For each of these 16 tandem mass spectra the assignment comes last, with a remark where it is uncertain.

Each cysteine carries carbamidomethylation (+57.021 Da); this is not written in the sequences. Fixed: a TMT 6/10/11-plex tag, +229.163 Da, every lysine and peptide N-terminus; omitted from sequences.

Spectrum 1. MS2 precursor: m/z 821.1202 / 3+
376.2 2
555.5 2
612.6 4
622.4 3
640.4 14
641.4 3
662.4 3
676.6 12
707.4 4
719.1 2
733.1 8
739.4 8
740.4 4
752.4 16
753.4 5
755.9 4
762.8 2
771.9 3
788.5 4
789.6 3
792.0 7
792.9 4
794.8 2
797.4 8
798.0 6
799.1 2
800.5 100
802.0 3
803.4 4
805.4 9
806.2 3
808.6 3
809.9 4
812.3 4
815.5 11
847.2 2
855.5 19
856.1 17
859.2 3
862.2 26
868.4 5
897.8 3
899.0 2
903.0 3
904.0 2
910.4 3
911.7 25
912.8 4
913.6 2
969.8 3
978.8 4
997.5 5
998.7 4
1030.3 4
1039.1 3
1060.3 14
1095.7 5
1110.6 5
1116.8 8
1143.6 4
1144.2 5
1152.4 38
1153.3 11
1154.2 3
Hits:
* LYMDKNQLEEVPSALPR: near certain
Chemical formula: C104[13C]8H183N25[15N]2O32S
Bond coverage: 10 of 16
Protein's organism: Rattus norvegicus
Peptide ends: one end was not made by the enzyme
Peak assignments:
b10^2: 862.2
b11^2: 911.7
y13^2: 855.5
b4: 752.4
y16^2: 1060.3
y6: 640.4
b7^2: 676.6
y7: 739.4
b16^2: 1144.2
y10: 1110.6
y8: 868.4
b15^2: 1095.7
y9: 997.5
b4 13C: 753.4
y7 13C: 740.4
b14^2: 1039.1
y6 13C: 641.4
y6-H2O: 622.4

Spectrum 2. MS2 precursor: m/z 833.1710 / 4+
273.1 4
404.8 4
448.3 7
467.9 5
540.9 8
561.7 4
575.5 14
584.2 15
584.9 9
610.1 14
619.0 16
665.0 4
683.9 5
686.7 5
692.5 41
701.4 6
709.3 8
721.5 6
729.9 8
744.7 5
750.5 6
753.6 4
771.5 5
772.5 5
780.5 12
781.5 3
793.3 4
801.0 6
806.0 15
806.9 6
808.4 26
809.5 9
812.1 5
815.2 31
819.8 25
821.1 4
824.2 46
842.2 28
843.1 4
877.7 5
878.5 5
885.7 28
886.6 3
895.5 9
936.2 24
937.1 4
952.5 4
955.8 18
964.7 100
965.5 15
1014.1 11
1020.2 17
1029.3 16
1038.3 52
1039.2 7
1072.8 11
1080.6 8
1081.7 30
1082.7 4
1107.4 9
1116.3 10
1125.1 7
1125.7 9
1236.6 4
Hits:
* YDSNVSGQSSFGTSPAADNIEKETLPR as its M+1 isotope: near certain
Chemical formula: C137[13C]8H228N36[15N]2O51
Bond coverage: 12 of 26
Protein's organism: Rattus norvegicus
Peak assignments:
y16^2: 964.7
y17^2: 1038.3
b14^2: 824.2
y17^3: 692.5
b14-H2O^2: 815.2
y18^2: 1081.7
y14^2: 885.7
y13^2: 842.2
b5: 808.4
y15^2: 936.2
y16-H2O^2 or y6-NH3: 955.8
y17-H2O^2: 1029.3
b13^2 or a5: 780.5
y19-H2O^2: 1116.3
b5 13C: 809.5
b6: 895.5
b8: 1080.6
b4: 709.3
y19^2: 1125.1
b13-H2O^2: 771.5
y9^2: 665.0
b7: 952.5
b10-H2O: 1236.6

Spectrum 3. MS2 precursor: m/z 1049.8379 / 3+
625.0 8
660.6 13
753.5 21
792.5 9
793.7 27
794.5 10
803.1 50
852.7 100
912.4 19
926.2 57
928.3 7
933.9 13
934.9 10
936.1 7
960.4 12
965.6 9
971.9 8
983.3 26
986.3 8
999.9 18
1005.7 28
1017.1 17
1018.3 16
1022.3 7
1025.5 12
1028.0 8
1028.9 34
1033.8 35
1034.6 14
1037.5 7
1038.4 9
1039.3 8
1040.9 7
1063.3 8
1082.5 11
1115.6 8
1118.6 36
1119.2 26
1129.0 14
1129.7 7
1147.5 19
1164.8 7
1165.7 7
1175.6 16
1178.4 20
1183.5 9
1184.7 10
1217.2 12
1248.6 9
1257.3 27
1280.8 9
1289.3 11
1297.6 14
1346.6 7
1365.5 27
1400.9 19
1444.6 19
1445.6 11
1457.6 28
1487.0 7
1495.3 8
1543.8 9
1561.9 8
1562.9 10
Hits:
* GYSFGHPSSVAGEVVFNTGLGGYSEALTD: near certain
Chemical formula: C138[13C]4H208N33[15N]O47
Bond coverage: 16 of 28
Protein's organism: Rattus norvegicus
Peptide ends: one end was not made by the enzyme
Peak assignments:
b15^2: 852.7
b16^2: 926.2
b14^2: 803.1
b20^2: 1118.6
b18^2: 1033.8
b27^2: 1457.6
b25^2: 1365.5
b23^2: 1257.3
b17^2: 983.3
b13^2: 753.5
b26^2: 1400.9
b21^2: 1147.5
y14: 1444.6
y9: 912.4
b22^2: 1175.6
y13: 1297.6
b11^2: 660.6
y10: 1025.5
y11: 1082.5
y14 13C: 1445.6
y12: 1183.5
b10: 1248.6
y15: 1543.8
b10^2: 625.0

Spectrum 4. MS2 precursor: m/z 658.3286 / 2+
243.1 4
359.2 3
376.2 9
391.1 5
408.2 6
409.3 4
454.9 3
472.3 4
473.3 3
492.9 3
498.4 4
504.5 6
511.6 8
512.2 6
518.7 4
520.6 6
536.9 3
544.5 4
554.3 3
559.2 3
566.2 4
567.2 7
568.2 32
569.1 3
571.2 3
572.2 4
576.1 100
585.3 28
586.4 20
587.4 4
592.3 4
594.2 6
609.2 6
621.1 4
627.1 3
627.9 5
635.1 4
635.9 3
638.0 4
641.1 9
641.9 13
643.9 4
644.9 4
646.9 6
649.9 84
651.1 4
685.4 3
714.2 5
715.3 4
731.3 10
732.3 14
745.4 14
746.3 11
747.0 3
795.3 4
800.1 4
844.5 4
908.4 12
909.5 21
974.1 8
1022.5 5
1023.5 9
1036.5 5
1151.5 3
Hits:
* ELICYNQF: near certain
Chemical formula: C57[13C]4H91N12[15N]O17S
Bond coverage: 6 of 7
Protein's organism: Rattus norvegicus
Peptide ends: one end was not made by the enzyme
Peak assignments:
b3: 585.3
b4: 745.4
b5: 908.4
y5: 731.3
y3: 408.2
y5-NH3: 714.2
b6: 1022.5
b2: 472.3
y4: 571.2
b1: 359.2

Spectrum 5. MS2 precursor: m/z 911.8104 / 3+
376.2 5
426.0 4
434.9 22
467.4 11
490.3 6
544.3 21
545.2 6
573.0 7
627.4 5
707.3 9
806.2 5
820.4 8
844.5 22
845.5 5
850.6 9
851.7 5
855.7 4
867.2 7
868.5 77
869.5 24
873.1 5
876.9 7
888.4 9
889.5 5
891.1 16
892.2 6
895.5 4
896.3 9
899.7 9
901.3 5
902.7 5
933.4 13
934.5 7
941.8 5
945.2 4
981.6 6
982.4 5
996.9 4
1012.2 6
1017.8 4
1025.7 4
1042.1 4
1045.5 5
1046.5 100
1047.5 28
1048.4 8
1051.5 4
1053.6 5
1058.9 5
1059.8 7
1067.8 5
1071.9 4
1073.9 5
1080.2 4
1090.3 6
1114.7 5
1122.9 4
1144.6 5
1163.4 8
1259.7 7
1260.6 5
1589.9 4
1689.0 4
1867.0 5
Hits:
* MQVCNAIPAFIDYLPGSHNK: near certain
Chemical formula: C117[13C]8H195N29[15N]2O33S2
Bond coverage: 9 of 19
Protein's organism: Rattus norvegicus
Peptide ends: one end was not made by the enzyme
Peak assignments:
b7: 1046.5
y6: 868.5
b7 13C: 1047.5
y6 13C: 869.5
y13^2: 844.5
y6^2: 434.9
b6: 933.4
b6^2: 467.4
b6 13C: 934.5
y9: 1259.7
y8^2: 573.0
b13^2: 876.9
y2: 490.3
y7: 981.6
y14^2: 901.3
y3: 627.4
y8: 1144.6
y1: 376.2
y9 13C: 1260.6
b12: 1589.9

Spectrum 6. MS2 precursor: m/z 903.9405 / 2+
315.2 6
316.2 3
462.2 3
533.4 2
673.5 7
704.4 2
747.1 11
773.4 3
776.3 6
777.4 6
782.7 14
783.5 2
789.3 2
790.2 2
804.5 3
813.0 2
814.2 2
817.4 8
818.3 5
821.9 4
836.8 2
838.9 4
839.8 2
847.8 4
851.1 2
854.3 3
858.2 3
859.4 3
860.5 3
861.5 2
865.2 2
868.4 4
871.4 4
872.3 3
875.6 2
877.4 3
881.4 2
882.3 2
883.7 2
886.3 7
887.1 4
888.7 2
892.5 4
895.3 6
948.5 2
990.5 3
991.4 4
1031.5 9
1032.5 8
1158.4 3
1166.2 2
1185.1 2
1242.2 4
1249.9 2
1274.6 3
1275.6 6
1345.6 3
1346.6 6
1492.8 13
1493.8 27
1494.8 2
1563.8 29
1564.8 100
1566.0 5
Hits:
* DMDLIDVNEAFAPQ: near certain
Chemical formula: C76[13C]4H124N17[15N]O27S
Bond coverage: 7 of 13
Protein's organism: Rattus norvegicus
Peptide ends: one end was not made by the enzyme
Peak assignments:
b12: 1563.8
b11: 1492.8
b7: 1031.5
b5: 817.4
y3: 315.2
y7: 776.3
b5 13C: 818.3
y9: 990.5
b9: 1274.6
y4: 462.2
b10: 1345.6
y5: 533.4
b4: 704.4

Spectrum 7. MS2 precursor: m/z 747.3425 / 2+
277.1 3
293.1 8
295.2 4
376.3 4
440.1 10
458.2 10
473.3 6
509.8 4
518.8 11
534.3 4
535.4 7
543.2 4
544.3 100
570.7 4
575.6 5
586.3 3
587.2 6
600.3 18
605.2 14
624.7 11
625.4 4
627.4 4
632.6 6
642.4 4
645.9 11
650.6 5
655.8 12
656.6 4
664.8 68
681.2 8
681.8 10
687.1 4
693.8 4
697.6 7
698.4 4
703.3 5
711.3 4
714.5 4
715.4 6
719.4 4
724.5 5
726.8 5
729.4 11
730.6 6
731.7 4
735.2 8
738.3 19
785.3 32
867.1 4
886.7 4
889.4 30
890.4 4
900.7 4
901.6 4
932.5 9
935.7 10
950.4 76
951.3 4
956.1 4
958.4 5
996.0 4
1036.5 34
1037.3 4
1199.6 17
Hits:
* DAGAPTFM[Oxidation]YEF: near certain
Chemical formula: C66[13C]4H97N12[15N]O21S
Bond coverage: 5 of 10
Peptide ends: one end was not made by the enzyme
Peak assignments:
b4: 544.3
y7: 950.4
b8: 1036.5
b7: 889.4
prec-H2O^2: 738.3
b9: 1199.6
y4: 605.2
y3: 458.2
y3-H2O: 440.1
y7-H2O: 932.5
y4-H2O: 587.2
b3: 473.3
b7 13C: 890.4
y7 13C: 951.3
b8 13C: 1037.3
y2: 295.2
y2-H2O: 277.1

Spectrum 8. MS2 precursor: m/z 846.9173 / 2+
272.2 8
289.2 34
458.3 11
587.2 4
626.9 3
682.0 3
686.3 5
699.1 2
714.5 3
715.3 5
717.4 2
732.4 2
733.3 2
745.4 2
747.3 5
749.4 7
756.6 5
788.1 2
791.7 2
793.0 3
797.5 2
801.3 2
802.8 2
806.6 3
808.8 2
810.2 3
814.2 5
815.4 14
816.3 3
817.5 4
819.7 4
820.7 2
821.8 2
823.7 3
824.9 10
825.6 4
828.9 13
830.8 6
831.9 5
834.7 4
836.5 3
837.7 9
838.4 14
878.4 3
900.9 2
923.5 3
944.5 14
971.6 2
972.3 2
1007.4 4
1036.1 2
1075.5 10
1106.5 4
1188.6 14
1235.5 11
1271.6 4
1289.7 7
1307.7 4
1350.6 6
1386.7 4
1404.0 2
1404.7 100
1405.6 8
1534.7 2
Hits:
* IDEVEEMLTN[Deamidated]NR: near certain
Chemical formula: C67[13C]4H118N17[15N]O27S
Bond coverage: 10 of 11
Protein's organism: Rattus norvegicus
Peak assignments:
b10: 1404.7
y2: 289.2
b5: 815.4
b6: 944.5
b8: 1188.6
y10: 1235.5
b2: 458.3
b7: 1075.5
prec-H2O^2: 837.7
y2-NH3: 272.2
b10 13C: 1405.6
y6: 749.4
b9: 1289.7
y11: 1350.6
b4: 686.3
b3: 587.2
y8: 1007.4
b10-H2O: 1386.7
y9: 1106.5
b5 13C: 816.3
y7: 878.4
y6-NH3: 732.4
b5-H2O: 797.5

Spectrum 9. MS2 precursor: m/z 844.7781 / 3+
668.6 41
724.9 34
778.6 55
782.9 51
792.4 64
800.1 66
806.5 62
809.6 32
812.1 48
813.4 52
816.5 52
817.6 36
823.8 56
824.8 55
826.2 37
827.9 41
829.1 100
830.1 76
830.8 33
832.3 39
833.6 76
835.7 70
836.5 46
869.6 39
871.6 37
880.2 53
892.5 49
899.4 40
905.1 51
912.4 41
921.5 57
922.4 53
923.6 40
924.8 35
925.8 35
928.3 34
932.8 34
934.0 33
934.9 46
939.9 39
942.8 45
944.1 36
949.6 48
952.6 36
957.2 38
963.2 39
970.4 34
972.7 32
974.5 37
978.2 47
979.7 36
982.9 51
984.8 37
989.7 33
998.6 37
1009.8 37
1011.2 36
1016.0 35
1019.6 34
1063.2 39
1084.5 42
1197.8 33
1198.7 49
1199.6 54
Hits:
* AFPLFMFLHGGYWQSGSK as its M+1 isotope: long shot
* M[Oxidation]EDPFSPSTLSPVSNLSLPIR: long shot
Peak assignments for the first candidate:
y6: 921.5
y9: 1198.7
y7: 1084.5
y10^2: 668.6
b14^2: 963.2

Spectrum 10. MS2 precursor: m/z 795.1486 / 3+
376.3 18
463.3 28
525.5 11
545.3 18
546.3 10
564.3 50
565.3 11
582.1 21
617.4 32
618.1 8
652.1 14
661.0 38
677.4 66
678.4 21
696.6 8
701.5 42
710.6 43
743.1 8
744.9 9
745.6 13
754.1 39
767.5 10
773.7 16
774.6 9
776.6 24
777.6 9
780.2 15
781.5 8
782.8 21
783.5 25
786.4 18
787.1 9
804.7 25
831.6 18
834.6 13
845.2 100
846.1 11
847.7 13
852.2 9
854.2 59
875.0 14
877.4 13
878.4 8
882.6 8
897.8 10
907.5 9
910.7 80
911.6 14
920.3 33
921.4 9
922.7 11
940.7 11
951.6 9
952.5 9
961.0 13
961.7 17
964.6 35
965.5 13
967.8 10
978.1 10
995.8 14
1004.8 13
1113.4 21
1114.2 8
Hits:
* SLDKFLASVSTVLTSK: near certain
Chemical formula: C100[13C]12H190N21[15N]3O31
Bond coverage: 11 of 15
Peptide ends: one end was not made by the enzyme
Peak assignments:
b12-H2O^2: 845.2
b13^2: 910.7
y4: 677.4
b12^2: 854.2
y3: 564.3
b9^2: 710.6
b9-H2O^2: 701.5
b10^2: 754.1
b8^2: 661.0
y7: 964.6
y13^2: 920.3
b7^2: 617.4
y2: 463.3
b11^2: 804.7
y5: 776.6
y4 13C: 678.4
y1: 376.3
b3: 545.3
b8-H2O^2 or y14^3: 652.1
y6: 877.4
y7 13C: 965.5
b15^2: 1004.8
b14^2: 961.0
y3 13C: 565.3
b5^2: 525.5
y5 13C: 777.6
y6 13C: 878.4

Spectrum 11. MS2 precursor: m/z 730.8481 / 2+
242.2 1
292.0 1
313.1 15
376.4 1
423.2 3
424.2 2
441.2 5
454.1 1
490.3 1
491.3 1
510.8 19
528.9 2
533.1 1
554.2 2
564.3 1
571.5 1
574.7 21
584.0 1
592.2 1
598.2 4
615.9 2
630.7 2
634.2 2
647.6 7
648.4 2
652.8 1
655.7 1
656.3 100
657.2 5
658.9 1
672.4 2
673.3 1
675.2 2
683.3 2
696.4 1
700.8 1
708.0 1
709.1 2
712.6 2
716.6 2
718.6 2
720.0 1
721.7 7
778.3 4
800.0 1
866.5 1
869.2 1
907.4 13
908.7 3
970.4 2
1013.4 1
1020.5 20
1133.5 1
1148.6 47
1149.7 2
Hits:
* NFTGEEIQYM: near certain
Chemical formula: C62[13C]4H98N13[15N]O21S
Bond coverage: 4 of 9
Protein's organism: Rattus norvegicus
Peptide ends: one end was not made by the enzyme
Peak assignments:
b8: 1148.6
b7: 1020.5
y2: 313.1
b6: 907.4
prec-H2O^2: 721.7
y3: 441.2
b5: 778.3
y3-H2O: 423.2
b8 13C: 1149.7
y5: 683.3

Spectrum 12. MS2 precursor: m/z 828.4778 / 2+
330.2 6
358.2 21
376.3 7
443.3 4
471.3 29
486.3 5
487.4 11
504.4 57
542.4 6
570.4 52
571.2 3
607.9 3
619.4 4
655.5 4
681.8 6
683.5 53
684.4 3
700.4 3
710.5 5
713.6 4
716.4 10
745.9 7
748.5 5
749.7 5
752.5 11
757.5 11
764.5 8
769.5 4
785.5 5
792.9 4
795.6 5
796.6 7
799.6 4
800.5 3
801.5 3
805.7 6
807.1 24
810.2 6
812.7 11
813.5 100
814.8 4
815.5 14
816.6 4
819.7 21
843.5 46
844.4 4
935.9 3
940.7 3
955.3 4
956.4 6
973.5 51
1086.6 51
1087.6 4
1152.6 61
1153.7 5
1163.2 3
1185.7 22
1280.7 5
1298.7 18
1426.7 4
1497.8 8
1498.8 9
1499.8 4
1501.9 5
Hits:
* QLVICPPDQK: near certain
Chemical formula: C68[13C]8H128N16[15N]2O20S
Bond coverage: 9 of 9
Protein's organism: Rattus norvegicus
Peptide ends: one end was not made by the enzyme
Peak assignments:
y5: 813.5
b8: 1152.6
y2: 504.4
b4: 683.5
b3: 570.4
y6: 973.5
y7: 1086.6
b5: 843.5
b2: 471.3
y8: 1185.7
prec-H2O^2: 819.7
b1: 358.2
y9: 1298.7
a5: 815.5
y2-NH3 or y6^2: 487.4
y4: 716.4
y1: 376.3
y6-NH3: 956.4
a3: 542.4
a1: 330.2
y2-H2O: 486.3
b8 13C: 1153.7
y5-H2O: 795.6
y3: 619.4
y7 13C: 1087.6
a2: 443.3
a4: 655.5
b5 13C: 844.4
b4 13C: 684.4

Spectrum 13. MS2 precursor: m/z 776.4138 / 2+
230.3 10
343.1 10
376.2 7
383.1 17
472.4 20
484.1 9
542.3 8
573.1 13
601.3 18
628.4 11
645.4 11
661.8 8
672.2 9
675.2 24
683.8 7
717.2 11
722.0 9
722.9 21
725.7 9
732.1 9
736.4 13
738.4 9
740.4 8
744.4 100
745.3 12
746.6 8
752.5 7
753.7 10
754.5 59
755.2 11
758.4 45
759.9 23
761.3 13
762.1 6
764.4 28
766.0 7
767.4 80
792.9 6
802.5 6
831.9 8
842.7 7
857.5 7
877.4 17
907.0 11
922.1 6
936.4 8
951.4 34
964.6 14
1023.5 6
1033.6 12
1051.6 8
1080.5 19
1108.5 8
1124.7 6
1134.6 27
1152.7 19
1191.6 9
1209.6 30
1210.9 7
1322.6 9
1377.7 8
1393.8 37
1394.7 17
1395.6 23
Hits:
* LEEYLSSTPQR: near certain
Chemical formula: C65[13C]4H111N16[15N]O23
Bond coverage: 9 of 10
Protein's organism: Rattus norvegicus
Peptide ends: one end was not made by the enzyme
Peak assignments:
prec-H2O^2: 767.4
y8: 951.4
y10: 1209.6
b4: 764.4
b8-H2O: 1134.6
y6: 675.2
b2: 472.4
y9: 1080.5
b8: 1152.7
b3: 601.3
b5: 877.4
y3-NH3: 383.1
b6: 964.6
a4: 736.4
b7-H2O: 1033.6
b1: 343.1
y10-H2O: 1191.6
b4-H2O: 746.6
b10: 1377.7
b7: 1051.6
a6: 936.4
a7: 1023.5
a8: 1124.7

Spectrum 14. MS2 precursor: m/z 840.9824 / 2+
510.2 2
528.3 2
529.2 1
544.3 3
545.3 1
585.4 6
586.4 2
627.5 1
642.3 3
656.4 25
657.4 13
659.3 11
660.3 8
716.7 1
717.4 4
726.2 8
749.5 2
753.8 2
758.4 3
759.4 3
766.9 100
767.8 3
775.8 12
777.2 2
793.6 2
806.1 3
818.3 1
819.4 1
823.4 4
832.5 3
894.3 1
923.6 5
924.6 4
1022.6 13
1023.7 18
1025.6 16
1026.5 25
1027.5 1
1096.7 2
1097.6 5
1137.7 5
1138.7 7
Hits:
* ELLAPGIVDPDTVL: very likely
Chemical formula: C74[13C]4H130N15[15N]O24
Bond coverage: 5 of 13
Protein's organism: Rattus norvegicus
Peptide ends: one end was not made by the enzyme
Peak assignments:
b4: 656.4
y10: 1025.6
b4 13C: 657.4
b8: 1022.6
y6: 659.3
b3: 585.4
b7: 923.6
b9: 1137.7
y5: 544.3
y6-NH3: 642.3
y7: 758.4
y11: 1096.7
b3 13C: 586.4
y5 13C: 545.3

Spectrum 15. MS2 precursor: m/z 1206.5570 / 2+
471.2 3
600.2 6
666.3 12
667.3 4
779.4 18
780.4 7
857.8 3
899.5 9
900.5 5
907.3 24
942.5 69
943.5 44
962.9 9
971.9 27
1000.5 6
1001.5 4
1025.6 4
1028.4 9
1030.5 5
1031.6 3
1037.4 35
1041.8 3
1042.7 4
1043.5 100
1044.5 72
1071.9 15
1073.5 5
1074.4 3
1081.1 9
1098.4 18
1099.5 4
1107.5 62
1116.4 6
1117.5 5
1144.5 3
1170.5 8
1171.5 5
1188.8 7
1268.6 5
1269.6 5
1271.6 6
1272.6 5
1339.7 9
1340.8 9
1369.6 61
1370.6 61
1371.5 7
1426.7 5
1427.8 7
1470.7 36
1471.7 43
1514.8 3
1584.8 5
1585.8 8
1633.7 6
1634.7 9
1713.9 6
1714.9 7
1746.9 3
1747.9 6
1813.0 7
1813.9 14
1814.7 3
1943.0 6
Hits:
* SEGYLYTPQASSAEVEMSAY: near certain
Chemical formula: C103[13C]4H159N22[15N]O38S
Bond coverage: 12 of 19
Peptide ends: one end was not made by the enzyme
Peak assignments:
b7: 1043.5
b7 13C: 1044.5
b6: 942.5
y13: 1369.6
y13 13C: 1370.6
b6 13C: 943.5
y14: 1470.7
b5: 779.4
b4: 666.3
y8: 899.5
b10: 1339.7
b10 13C: 1340.8
b15: 1813.0
b14 13C: 1714.9
b5 13C: 780.4
y5: 600.2
b14: 1713.9
y15: 1633.7
b11: 1426.7
b9: 1268.6
y8 13C: 900.5
b9 13C: 1269.6
b13: 1584.8
y10: 1073.5
b4 13C: 667.3
b7-H2O: 1025.6
y16: 1746.9
y10 13C: 1074.4
y4: 471.2
y11: 1144.5

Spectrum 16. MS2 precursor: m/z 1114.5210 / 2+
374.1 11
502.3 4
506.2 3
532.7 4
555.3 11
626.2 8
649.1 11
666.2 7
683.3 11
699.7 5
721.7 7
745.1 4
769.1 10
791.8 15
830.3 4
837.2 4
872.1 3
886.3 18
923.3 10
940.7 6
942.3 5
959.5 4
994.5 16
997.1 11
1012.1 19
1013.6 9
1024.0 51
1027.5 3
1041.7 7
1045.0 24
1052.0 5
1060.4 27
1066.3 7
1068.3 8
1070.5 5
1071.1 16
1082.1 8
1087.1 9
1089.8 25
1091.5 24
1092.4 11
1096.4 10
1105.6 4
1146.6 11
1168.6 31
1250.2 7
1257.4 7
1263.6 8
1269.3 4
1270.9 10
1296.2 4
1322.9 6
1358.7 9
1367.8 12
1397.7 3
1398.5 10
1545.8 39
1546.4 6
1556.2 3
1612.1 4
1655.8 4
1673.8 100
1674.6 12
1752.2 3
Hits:
* TACQEYSVTEFQPLYY: very likely
Chemical formula: C99[13C]4H147N20[15N]O32S
Bond coverage: 5 of 15
Protein's organism: Rattus norvegicus
Peptide ends: one end was not made by the enzyme
Peak assignments:
b12: 1673.8
b11: 1545.8
b8: 1168.6
y8: 1060.4
b12 13C: 1674.6
y5: 683.3
a2: 374.1
y4: 555.3
b10: 1398.5
y5-NH3: 666.2
y6: 830.3
prec-H2O^2: 1105.6
b12-H2O: 1655.8
y7: 959.5

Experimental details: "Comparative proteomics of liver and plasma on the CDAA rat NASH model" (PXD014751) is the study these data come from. Sample from Rattus norvegicus. Sample details: strain: Han Wistar (RjHan:WI); time: 12 weeks on diet; diet: CDAA and CSAA animals mixed in one TMT plex. Enzyme: trypsin. The mass spectrometer used was Orbitrap Fusion Lumos, with CID as the fragmentation method. Fragment tolerance: 0.5 m/z.